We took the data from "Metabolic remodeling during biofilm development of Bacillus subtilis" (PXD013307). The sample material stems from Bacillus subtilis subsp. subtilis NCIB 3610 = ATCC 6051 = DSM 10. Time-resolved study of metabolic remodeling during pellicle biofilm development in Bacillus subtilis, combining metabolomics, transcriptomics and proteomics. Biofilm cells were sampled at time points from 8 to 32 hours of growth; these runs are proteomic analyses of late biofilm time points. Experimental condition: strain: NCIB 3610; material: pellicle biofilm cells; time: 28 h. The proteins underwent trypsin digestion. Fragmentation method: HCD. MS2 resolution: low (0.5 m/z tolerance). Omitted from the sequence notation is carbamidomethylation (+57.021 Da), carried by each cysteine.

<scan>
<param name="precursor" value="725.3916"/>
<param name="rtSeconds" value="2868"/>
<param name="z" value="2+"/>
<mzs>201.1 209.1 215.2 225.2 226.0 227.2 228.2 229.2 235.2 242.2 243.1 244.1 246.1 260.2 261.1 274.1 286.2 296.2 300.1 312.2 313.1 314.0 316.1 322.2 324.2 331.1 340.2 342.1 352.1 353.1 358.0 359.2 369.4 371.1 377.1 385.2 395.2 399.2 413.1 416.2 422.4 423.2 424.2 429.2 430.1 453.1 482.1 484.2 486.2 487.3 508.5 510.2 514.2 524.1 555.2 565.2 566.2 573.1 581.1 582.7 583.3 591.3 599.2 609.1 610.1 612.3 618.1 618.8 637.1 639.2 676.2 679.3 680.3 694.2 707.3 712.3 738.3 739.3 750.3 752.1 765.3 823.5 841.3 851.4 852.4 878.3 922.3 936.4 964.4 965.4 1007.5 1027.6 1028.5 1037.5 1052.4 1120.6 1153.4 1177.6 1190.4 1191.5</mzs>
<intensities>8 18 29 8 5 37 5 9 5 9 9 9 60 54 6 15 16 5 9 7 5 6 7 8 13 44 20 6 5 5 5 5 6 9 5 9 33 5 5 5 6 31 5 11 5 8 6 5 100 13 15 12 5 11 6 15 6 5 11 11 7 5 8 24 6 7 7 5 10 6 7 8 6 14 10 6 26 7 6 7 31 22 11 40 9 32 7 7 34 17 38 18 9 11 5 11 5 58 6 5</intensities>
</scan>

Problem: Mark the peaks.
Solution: 215.2 is b(2), 242.2 is y(2)-H2O, 243.1 is y(2)-NH3, 260.2 is y(2), 286.2 is b(3), 395.2 is a(4), 423.2 is b(4), 424.2 is b(4) isotope, 486.2 is y(4), 487.3 is y(4) isotope, 591.3 is b(5)-H2O, 609.1 is b(5), 610.1 is b(5) isotope, 738.3 is b(6), 739.3 is b(6) isotope, 823.5 is y(7)-H2O, 851.4 is b(7), 852.4 is b(7) isotope, 936.4 is a(8), 964.4 is b(8), 965.4 is b(8) isotope, 1027.6 is y(8), 1028.5 is y(8) isotope

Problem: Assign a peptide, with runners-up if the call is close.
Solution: VDAHWELIPEIK 0.99

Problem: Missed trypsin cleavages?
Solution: Zero.

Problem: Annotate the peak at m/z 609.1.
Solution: Identity of m/z 609.1: b(5) - the first 5 residues (VDAHW), charge 1+.

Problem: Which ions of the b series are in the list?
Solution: b2, b3, b4, b5, b6, b7 and b8.